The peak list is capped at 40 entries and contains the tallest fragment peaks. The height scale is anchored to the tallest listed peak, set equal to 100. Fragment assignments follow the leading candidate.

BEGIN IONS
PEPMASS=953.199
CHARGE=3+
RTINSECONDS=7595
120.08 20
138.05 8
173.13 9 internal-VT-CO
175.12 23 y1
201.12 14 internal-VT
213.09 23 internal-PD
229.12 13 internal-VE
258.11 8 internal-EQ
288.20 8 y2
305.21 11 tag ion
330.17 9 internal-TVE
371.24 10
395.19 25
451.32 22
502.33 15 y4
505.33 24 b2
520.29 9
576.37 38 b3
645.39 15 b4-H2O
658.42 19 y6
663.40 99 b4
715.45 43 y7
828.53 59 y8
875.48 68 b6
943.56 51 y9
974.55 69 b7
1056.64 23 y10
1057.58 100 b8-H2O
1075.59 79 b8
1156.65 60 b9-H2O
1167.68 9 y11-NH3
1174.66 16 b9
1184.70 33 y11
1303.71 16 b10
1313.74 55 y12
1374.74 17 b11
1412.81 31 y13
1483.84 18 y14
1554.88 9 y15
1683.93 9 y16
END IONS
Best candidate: (tmtpro)-TVASPDVTVEAAVEQIDIGGVTLLR, very strong, 99%
Bond coverage: 20 of 24 | Protein: Bifunctional purine biosynthesis protein ATIC (Atic, Q9CWJ9) | Residues: 109-133 | Taxon: Mus musculus | Order taken from the database: T1-V2, P5-D6, G20-V21, T22-L23

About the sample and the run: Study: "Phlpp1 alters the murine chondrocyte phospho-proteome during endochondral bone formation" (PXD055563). Sample origin: Mus musculus. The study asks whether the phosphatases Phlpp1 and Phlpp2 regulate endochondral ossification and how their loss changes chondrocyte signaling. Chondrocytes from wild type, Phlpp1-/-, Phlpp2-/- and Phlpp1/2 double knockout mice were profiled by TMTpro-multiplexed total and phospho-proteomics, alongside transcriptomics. Proteolytic enzyme: trypsin. The instrument was Orbitrap Fusion Lumos.